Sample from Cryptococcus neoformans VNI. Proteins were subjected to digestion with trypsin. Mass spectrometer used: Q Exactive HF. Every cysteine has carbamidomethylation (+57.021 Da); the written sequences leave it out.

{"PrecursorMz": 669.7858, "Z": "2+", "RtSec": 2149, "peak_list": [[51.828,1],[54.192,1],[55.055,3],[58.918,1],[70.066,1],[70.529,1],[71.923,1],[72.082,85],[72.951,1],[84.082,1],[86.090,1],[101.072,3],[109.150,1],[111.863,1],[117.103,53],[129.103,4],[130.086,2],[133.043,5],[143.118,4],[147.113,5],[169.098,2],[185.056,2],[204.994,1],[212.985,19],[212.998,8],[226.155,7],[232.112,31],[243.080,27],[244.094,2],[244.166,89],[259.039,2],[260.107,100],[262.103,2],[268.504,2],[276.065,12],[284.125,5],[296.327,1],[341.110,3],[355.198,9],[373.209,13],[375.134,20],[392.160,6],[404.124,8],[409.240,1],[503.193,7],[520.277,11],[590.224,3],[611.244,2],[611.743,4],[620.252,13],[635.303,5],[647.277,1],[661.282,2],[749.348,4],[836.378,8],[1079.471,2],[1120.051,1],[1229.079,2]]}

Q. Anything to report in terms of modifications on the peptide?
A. Negative.

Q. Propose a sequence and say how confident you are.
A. VCDQSNDFEPK, high

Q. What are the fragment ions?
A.
70.066,immonium P
72.082,immonium V
84.082,immonium K-NH3
101.072,immonium Q
129.103,y1-H2O
130.086,y1-NH3
133.043,immonium C(cam)
147.113,y1
226.155,y2-H2O
232.112,a2
244.094,int DQ
244.166,y2
260.107,b2
276.065,int CD
355.198,y3-H2O
373.209,y3
375.134,b3
404.124,int CDQ
503.193,b4
520.277,y4
590.224,b5
611.244,y10-H2O++
611.743,y10-NH3++
620.252,y10++
635.303,y5
749.348,y6
836.378,y7
1079.471,y9

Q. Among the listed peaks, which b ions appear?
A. b2, b3, b4 and b5.